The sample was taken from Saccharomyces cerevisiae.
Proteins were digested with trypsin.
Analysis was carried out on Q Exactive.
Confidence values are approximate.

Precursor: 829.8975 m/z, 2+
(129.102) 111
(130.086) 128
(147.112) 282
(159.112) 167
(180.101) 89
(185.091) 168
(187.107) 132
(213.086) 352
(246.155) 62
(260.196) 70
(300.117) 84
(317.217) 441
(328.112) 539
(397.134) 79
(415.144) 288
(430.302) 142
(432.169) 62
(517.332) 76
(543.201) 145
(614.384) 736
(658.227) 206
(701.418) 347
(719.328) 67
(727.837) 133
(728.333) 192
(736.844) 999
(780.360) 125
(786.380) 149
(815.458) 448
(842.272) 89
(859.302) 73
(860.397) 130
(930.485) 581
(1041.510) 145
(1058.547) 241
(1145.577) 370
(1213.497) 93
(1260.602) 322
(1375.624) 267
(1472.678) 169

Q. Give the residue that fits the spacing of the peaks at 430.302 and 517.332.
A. The match is serine (S): gap 87.030, residue mass 87.032.

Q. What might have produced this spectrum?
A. VSPDDSQDNSPSLGIK 99%

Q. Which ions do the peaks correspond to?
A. 129.102 (y1-H2O), 130.086 (y1-NH3), 147.112 (y1), 159.112 (a2), 185.091 (int(SP)), 187.107 (b2), 213.086 (int(PD)), 260.196 (y2), 300.117 (int(SPD)), 317.217 (y3), 328.112 (int(PDD)), 415.144 (int(SPDD)), 430.302 (y4), 517.332 (y5), 543.201 (int(PDDSQ)), 614.384 (y6), 658.227 (int(PDDSQD)), 701.418 (y7), 727.837 (y14-H2O++), 728.333 (y14-NH3++), 736.844 (y14++), 780.360 (y15++), 815.458 (y8), 930.485 (y9), 1041.510 (y10-NH3), 1058.547 (y10), 1145.577 (y11), 1260.602 (y12), 1375.624 (y13), 1472.678 (y14)

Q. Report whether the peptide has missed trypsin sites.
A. No missed cleavages.

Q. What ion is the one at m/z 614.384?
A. The annotation at m/z 614.384 is y6, which stands for the last 6 residues (PSLGIK), charge 1+.

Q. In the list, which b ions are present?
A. b2.

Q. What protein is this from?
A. Sphingoid long chain base kinase 4 (LCB4, Q12246), residues 149 to 164.